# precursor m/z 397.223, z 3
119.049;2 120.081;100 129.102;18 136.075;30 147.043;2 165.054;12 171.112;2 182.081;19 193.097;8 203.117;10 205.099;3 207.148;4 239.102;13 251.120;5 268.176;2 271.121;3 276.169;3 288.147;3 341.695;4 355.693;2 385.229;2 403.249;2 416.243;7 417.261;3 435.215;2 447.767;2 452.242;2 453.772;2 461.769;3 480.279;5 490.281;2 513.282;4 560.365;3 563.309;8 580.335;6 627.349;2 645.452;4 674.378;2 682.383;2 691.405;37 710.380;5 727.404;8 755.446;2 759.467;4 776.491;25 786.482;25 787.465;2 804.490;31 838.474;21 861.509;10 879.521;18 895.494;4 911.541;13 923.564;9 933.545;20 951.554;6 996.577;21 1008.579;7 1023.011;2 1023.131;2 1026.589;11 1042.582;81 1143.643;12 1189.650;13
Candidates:
1. FMRKFKIGY	99%
Modifications: none | Theoretical neutral mass: 1188.6478 Da
Peak labels:
| m/z | ion |
|---|---|
| 182.081 | y1 |
| 239.102 | y2 |
| 480.279 | y4 |
| 627.349 | y5 |
| 755.446 | y6 |
| 911.541 | y7 |
| 1042.582 | y8 |
| 435.215 | b3 |
| 563.309 | b4 |
| 710.380 | b5 |
| 355.693 | b5^2+ |
| 838.474 | b6 |
| 951.554 | b7 |
| 1008.579 | b8 |
| 447.767 | y7-NH3^2+ |
| 513.282 | y8-NH3^2+ |
| 933.545 | b7-H2O |
| 251.120 | a2 |
| 682.383 | a5 |
| 923.564 | a7 |
| 1189.650 | prec |
| 171.112 | int. IG |
| 276.169 | int. KF |
| 288.147 | int. MR |
| 416.243 | int. MRK |
| 560.365 | int. RKFK |
| 120.081 | immonium F |
| 136.075 | immonium Y |

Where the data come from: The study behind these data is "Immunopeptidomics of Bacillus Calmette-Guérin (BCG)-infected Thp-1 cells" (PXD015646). Conditions of this sample: organism: Homo sapiens infected with Mycobacterium bovis BCG; strain: THP-1; material: macrophage-like cells (PMA-differentiated); treatment: infection with BCG-GFP; extract: HLA class I-bound peptides (W6/32 immunoprecipitation); fraction: pooled even HPLC fractions. Undigested sample; no protease applied. Analysis was carried out on Orbitrap Fusion Lumos.